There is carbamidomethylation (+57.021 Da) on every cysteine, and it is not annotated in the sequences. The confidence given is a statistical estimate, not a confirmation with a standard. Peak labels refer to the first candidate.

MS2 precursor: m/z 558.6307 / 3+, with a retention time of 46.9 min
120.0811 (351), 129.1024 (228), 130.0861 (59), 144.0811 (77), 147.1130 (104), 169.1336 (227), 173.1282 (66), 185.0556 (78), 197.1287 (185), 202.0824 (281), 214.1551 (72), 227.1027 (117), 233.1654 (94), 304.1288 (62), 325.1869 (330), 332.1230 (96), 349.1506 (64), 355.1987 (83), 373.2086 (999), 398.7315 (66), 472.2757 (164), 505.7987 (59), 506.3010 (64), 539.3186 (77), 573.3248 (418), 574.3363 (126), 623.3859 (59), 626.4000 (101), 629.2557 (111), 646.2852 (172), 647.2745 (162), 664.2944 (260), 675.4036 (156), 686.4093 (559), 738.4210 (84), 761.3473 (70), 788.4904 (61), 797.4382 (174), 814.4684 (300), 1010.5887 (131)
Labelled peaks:
147.1130  y1 +K
373.2086  y3 +PE
472.2757  y4 +V
573.3248  y5 +T
686.4093  y6 +I
814.4684  y7 +Q
1010.5887  y9 +PV
505.7987  y9++
202.0824  b2 +SN
349.1506  b3 +F
664.2944  b6 +DSL
761.3473  b7 +P
129.1024  y1-H2O
130.0861  y1-NH3
355.1987  y3-H2O
797.4382  y7-NH3
398.7315  y7-H2O++
185.0556  b2-NH3
332.1230  b3-NH3
646.2852  b6-H2O
169.1336  internal PV-CO
197.1287  internal PV
227.1027  internal PE
325.1869  internal PVQ
539.3186  internal PVQIT
120.0811  F immonium
506.3010  y9++ isotope
Leading candidate: SNFDSLPVQITVPEK
Confidence in the match: high, 99%
Protein: Disintegrin and metalloproteinase domain-containing protein 2 (ADAM2, Q99965); Protein positions: 18-32; Taxon: Homo sapiens; Neutral mass: 1672.870 Da; Stretches of unproven order: S1-N2, D4-L6, P13-E14

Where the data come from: The origin of the sample is Homo sapiens. For these spectra the fragmentation method was HCD.